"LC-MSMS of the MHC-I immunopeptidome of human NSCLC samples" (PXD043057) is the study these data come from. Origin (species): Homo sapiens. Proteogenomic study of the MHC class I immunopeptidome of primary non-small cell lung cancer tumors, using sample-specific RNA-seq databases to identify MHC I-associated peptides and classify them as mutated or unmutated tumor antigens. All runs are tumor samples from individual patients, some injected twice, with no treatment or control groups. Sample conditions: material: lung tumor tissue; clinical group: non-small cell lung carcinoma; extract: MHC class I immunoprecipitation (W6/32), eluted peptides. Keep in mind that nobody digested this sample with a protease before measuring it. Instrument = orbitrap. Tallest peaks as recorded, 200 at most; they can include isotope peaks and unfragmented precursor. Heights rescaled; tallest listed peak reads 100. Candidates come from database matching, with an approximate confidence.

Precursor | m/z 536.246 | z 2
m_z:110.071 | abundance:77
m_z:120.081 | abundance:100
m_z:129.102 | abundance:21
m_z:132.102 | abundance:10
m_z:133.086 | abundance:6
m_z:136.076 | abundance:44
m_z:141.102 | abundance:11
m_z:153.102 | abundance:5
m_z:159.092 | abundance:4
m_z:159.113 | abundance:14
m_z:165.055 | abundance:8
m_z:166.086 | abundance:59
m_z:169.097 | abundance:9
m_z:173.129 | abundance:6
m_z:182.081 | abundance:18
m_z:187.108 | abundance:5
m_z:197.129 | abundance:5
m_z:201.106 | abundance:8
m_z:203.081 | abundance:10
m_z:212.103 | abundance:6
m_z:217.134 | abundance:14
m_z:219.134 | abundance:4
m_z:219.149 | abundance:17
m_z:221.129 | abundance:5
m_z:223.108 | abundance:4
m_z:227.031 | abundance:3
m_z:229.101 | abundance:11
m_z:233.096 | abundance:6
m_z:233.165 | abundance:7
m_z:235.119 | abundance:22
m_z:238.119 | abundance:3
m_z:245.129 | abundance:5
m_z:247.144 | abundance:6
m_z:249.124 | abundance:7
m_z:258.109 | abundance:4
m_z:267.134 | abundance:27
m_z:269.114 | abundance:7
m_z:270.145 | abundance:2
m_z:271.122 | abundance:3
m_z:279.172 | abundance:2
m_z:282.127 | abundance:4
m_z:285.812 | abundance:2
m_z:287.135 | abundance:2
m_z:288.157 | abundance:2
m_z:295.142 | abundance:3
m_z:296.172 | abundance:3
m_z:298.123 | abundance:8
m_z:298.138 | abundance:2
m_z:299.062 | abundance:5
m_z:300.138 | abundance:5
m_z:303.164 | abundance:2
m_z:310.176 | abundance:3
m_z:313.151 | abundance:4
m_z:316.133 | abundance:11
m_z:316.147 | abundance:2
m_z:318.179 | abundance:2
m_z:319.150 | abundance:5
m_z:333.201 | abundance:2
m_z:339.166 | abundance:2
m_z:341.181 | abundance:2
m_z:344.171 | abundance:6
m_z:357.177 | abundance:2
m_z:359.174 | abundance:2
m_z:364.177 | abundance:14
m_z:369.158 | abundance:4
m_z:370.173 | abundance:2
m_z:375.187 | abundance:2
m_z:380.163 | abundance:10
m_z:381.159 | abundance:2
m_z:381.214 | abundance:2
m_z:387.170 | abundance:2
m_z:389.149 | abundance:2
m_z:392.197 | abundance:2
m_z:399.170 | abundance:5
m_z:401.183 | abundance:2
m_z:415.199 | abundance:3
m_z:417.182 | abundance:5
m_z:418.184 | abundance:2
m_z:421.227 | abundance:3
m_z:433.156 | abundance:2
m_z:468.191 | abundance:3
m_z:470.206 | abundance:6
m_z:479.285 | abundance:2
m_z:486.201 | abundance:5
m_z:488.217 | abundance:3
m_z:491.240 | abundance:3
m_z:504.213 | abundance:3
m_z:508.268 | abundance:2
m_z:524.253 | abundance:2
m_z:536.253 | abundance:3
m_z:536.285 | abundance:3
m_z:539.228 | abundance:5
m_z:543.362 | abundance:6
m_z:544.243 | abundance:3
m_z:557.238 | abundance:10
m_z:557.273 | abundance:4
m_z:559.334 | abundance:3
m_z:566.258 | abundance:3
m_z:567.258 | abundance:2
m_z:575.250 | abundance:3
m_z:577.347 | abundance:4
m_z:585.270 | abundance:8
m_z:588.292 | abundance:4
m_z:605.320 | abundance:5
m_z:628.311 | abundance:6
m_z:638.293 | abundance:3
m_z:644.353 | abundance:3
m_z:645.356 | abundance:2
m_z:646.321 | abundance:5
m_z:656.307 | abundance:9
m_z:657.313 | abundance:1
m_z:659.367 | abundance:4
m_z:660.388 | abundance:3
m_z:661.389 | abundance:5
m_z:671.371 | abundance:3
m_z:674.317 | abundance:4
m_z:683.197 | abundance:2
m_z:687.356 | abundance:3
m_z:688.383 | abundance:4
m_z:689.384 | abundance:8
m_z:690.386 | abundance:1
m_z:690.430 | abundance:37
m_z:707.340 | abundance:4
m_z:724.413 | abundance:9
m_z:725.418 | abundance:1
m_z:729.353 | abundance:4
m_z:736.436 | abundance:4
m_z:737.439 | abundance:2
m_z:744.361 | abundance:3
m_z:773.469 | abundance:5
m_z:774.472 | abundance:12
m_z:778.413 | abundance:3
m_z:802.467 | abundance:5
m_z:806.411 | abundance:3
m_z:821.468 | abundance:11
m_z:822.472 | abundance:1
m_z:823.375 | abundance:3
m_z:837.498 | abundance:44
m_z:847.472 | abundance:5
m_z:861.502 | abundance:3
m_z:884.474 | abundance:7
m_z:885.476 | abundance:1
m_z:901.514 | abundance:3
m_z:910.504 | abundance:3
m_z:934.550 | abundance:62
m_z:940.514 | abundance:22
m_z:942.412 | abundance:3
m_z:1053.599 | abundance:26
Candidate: APMSTSVMTF
Certainty: almost certain
Modified residues: none
Calculated monoisotopic mass: 1070.4777 Da
Backbone bonds with an ion: 8 of 9
Protein: Long-chain-fatty-acid--CoA ligase 5 (ACSL5, Q9ULC5)
Location: 421-430
Measured neutral mass: 1070.477 Da
Order taken from the database: A1-P2
Matched peaks: {"120.081": "F immonium", "141.102": "a2", "166.086": "y1", "169.097": "b2", "249.124": "y2-H2O", "267.134": "y2", "270.145": "internal-TSV-H2O", "282.127": "b3-H2O", "288.157": "internal-TSV", "298.123": "internal-PMS-H2O", "300.138": "b3", "316.133": "internal-PMS", "359.174": "a4", "369.158": "b4-H2O", "375.187": "internal-STSV", "380.163": "y3-H2O", "387.170": "b4", "417.182": "internal-PMST", "418.184": "internal-PMST M+1", "470.206": "b5-H2O", "488.217": "b5", "504.213": "internal-PMSTS", "557.238": "b6-H2O", "575.250": "b6", "646.321": "a7", "656.307": "b7-H2O", "657.313": "b7-H2O M+1", "674.317": "b7"}